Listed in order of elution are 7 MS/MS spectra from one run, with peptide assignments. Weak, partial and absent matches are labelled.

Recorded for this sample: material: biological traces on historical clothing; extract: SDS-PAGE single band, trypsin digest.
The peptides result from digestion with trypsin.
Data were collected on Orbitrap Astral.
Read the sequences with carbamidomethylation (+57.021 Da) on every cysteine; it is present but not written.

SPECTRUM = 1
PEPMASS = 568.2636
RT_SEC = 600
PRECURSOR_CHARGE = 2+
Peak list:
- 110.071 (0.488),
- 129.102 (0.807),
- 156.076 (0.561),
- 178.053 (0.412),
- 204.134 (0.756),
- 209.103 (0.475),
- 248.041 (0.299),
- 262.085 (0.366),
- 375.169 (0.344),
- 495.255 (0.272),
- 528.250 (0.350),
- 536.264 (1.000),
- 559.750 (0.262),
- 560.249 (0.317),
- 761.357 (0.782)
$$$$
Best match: M[+15.9949]NLHEYQGK, probability 0.99
Residues whose order the peaks leave open: M1-N2, H4-E5, Y6-Q7, G8-K9
What each peak is: 204.134 (y2 +GK), 495.255 (y4 +YQ), 761.357 (y6 +HE), 262.085 (b2 +M[+15.9949]N), 375.169 (b3 +L), 129.102 (y1-H2O), 536.264 (precursor-CH4SO++), 559.750 (precursor-NH3++), 110.071 (immonium H), 560.249 (precursor-NH3++ isotope)

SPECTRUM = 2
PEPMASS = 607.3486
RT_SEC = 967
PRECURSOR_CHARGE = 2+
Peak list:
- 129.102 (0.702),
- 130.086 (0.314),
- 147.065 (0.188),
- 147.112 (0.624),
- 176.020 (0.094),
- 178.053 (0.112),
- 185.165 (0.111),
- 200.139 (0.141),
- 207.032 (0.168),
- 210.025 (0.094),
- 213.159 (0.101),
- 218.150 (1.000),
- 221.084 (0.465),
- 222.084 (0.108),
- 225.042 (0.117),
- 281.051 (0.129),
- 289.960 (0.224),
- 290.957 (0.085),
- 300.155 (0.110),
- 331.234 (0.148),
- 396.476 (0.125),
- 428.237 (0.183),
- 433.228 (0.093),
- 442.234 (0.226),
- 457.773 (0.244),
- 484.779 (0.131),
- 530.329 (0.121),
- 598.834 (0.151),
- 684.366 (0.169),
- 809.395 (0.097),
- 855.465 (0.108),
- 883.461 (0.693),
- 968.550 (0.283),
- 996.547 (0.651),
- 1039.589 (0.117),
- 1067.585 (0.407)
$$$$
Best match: LGELRDQAIAK, probability 0.98
Residues whose order the peaks leave open: L1-E3, L4-D6, Q7-A8
What each peak is: 147.112 (y1 +K), 218.150 (y2 +A), 331.234 (y3 +I), 530.329 (y5 +QA), 457.773 (y8++ +LRD), 300.155 (b3 +LGE), 684.366 (b6 +LRD), 883.461 (b8 +QA), 442.234 (b8++), 996.547 (b9 +I), 1067.585 (b10 +A), 129.102 (y1-H2O), 130.086 (y1-NH3), 200.139 (y2-H2O), 433.228 (b8-H2O++), 855.465 (a8), 968.550 (a9), 1039.589 (a10), 598.834 (precursor-NH3++)

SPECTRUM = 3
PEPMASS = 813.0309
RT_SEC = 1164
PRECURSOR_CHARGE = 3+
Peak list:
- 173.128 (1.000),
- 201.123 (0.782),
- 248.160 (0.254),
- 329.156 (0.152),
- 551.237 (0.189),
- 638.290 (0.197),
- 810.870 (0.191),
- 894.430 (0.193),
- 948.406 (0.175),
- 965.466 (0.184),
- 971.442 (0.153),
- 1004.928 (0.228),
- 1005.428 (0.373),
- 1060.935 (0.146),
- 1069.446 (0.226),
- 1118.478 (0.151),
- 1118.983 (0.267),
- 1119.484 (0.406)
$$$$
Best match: TVVENNCSCGTEHETMQVLTK, probability 0.90
Residues whose order the peaks leave open: T1-V2, N5-C7, S8-L19, T20-K21
What each peak is: 248.160 (y2 +TK), 810.870 (y14++), 1004.928 (y17++ +NNC), 1069.446 (y18++ +E), 1118.983 (y19++ +V), 201.123 (b2 +TV), 1060.935 (y18-NH3++), 173.128 (a2), 1005.428 (y17++ isotope), 1119.484 (y19++ isotope)
Likely also present: RGDPLDTDTM[+15.9949]VGAQASQQQFEK (3+), giving 329.156 (b3), 894.430 (y7), 965.466 (y8), 971.442 (b9), 1118.478 (b10)

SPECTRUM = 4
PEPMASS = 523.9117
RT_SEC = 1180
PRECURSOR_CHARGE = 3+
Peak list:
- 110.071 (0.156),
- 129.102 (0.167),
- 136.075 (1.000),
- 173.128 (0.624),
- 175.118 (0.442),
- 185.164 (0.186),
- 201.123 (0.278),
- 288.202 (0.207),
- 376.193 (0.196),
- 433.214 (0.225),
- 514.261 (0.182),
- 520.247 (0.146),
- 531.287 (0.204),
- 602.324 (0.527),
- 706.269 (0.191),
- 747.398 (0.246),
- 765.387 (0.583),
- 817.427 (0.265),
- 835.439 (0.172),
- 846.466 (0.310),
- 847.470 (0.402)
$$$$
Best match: IM[+15.9949]GDSEGVYANELR, probability 0.90
Residues whose order the peaks leave open: I1-G7, N11-E12
What each peak is: 175.118 (y1 +R), 288.202 (y2 +L), 531.287 (y4 +NE), 602.324 (y5 +A), 765.387 (y6 +Y), 706.269 (b7), 514.261 (y4-NH3), 136.075 (immonium Y)

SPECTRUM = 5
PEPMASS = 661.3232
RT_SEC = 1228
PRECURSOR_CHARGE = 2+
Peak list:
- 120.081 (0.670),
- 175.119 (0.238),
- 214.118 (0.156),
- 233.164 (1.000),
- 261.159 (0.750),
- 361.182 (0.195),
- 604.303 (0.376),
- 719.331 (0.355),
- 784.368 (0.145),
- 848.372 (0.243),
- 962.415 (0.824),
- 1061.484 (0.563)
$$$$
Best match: FLVNDDGSLGER, probability 0.90
Residues whose order the peaks leave open: F1-L2, N4-S8, G10-E11
What each peak is: 175.119 (y1 +R), 361.182 (y3 +GE), 962.415 (y9), 1061.484 (y10 +V), 261.159 (b2 +FL), 848.372 (b8), 233.164 (a2), 214.118 (int(VN)), 120.081 (immonium F)

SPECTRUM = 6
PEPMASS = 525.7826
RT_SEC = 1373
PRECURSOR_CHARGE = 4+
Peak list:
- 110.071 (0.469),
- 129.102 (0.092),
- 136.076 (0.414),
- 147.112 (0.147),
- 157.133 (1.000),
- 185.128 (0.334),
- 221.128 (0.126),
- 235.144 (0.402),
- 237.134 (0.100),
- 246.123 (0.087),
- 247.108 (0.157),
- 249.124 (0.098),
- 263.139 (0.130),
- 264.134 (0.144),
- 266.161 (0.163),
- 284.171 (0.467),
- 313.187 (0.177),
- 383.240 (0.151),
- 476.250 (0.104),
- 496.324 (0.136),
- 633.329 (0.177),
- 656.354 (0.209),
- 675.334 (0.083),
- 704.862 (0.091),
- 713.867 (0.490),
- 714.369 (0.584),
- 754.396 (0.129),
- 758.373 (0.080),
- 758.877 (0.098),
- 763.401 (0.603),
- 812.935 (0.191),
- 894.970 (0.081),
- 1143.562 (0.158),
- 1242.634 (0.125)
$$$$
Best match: ALQYVVDNDRESLTLVHK, probability 0.70; alternatively ALQYVVDNDRESLTIVHK, probability 0.30
Mass alone cannot separate the I and L versions.
What each peak is, taking the likeliest candidate: 147.112 (y1 +K), 284.171 (y2 +H), 383.240 (y3 +V), 496.324 (y4 +L), 656.354 (y11++), 713.867 (y12++ +D), 763.401 (y13++ +V), 812.935 (y14++ +V), 185.128 (b2 +AL), 313.187 (b3 +Q), 476.250 (b4 +Y), 129.102 (y1-H2O), 266.161 (y2-H2O), 704.862 (y12-H2O++), 754.396 (y13-H2O++), 157.133 (a2), 235.144 (int(YV-CO)), 237.134 (int(VH)), 263.139 (int(YV)), 110.071 (immonium H), 136.076 (immonium Y), 714.369 (y12++ isotope)

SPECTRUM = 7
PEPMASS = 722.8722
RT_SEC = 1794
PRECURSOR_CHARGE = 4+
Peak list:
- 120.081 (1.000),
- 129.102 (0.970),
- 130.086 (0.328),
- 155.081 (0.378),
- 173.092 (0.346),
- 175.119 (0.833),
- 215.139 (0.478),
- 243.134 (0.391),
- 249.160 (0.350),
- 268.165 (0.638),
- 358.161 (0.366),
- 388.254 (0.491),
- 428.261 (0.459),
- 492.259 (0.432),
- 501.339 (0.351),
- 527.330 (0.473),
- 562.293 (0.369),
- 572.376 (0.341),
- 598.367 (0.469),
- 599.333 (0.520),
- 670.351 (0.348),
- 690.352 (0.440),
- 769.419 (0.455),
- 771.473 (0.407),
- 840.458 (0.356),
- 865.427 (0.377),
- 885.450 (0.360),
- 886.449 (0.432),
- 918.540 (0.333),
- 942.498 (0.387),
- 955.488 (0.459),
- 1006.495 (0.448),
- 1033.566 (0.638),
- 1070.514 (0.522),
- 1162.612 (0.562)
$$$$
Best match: IERAEAVADDETLDKLIAASDAVM[+15.9949]VAR, probability 0.90
Residues whose order the peaks leave open: I1-E2, R3-A6, E11-L16, A18-V23, M24-A26
What each peak is: 175.119 (y1 +R), 492.259 (y4 +M[+15.9949]VA), 1006.495 (y10), 243.134 (b2 +IE), 670.351 (b6), 769.419 (b7 +V), 840.458 (b8 +A), 955.488 (b9 +D), 1070.514 (b10 +D), 885.450 (b16++), 428.261 (y4-CH4SO), 527.330 (y5-CH4SO), 598.367 (y6-CH4SO), 942.498 (y10-CH4SO), 215.139 (a2)